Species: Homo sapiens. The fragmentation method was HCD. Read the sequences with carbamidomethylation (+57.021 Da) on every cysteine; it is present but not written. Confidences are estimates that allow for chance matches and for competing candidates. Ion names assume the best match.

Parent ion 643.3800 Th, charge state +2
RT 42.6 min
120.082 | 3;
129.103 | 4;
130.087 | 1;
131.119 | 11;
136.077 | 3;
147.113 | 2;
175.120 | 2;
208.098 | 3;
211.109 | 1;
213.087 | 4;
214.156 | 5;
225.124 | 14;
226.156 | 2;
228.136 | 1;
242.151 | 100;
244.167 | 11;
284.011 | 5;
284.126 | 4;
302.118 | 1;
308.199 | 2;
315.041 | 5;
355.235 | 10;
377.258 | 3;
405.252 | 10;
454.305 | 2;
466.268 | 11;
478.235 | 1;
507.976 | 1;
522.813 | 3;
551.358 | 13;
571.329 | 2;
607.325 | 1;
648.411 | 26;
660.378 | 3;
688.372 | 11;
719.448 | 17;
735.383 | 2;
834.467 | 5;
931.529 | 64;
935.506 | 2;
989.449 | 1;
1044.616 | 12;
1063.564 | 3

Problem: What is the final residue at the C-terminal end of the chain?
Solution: K = lysine.

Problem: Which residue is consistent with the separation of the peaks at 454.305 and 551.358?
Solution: gap=97.053; residue=proline (P); residue mass=97.053

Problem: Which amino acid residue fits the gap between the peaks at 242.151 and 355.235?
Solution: Spacing 113.084 -> leucine or isoleucine (L/I), residue mass 113.084.

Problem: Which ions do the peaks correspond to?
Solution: 129.103 y1-H2O, 130.087 y1-NH3, 147.113 y1, 213.087 PD internal, 214.156 a2, 225.124 b2-NH3, 226.156 y2-H2O, 242.151 b2, 244.167 y2, 284.126 PDA internal, 308.199 PPI internal, 355.235 b3, 405.252 PPPI internal, 454.305 y4, 466.268 y9^2, 478.235 PDAPP internal, 522.813 y10^2, 551.358 y5, 648.411 y6, 719.448 y7, 931.529 y9, 1044.616 y10

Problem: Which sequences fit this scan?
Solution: IQIPDAPPPIPK (0.90)

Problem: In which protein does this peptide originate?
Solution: Engulfment and cell motility protein 1 (ELMO1, Q92556), residues 704 to 715.

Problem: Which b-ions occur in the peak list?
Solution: b2 and b3.

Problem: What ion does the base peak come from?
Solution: Ion b2 is the peak at m/z 242.151: the first 2 residues (IQ), charge 1+.

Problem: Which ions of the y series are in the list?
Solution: y1, y2, y4, y5, y6, y7, y9 and y10.